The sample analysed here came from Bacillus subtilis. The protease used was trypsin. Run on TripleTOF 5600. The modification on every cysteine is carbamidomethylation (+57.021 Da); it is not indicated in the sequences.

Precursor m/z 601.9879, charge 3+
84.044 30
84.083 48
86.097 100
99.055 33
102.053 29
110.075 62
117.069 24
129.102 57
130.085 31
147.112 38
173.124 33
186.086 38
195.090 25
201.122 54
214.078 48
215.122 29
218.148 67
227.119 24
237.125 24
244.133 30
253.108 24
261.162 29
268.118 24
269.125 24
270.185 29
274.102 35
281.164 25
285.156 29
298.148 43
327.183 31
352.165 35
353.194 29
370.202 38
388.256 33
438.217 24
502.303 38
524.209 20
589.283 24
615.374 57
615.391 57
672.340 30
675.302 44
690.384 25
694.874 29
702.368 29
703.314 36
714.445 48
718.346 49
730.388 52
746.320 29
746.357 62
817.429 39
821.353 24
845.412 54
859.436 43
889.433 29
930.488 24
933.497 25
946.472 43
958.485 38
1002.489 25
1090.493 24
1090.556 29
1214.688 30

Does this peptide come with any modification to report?
No, none.

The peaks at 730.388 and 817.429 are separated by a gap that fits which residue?
gap=87.041; residue=serine (S); residue mass=87.032

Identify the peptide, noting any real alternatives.
GSSLASRASSGEVLNGLAK
Chance of being right: 99%
Not ruled out: none close

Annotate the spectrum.
147.112 [y1], 218.148 [y2], 388.256 [y4], 502.303 [y5], 615.374 [y6], 714.445 [y7], 694.874 [y14++], 730.388 [b8], 817.429 [b9], 1090.493 [b12], 129.102 [y1-H2O], 130.085 [y1-NH3], 201.122 [y2-NH3], 214.078 [b3-H2O], 274.102 [internal-SGE], 285.156 [internal-LNG], 84.044 [immonium E-H2O], 86.097 [immonium L/I], 102.053 [immonium E]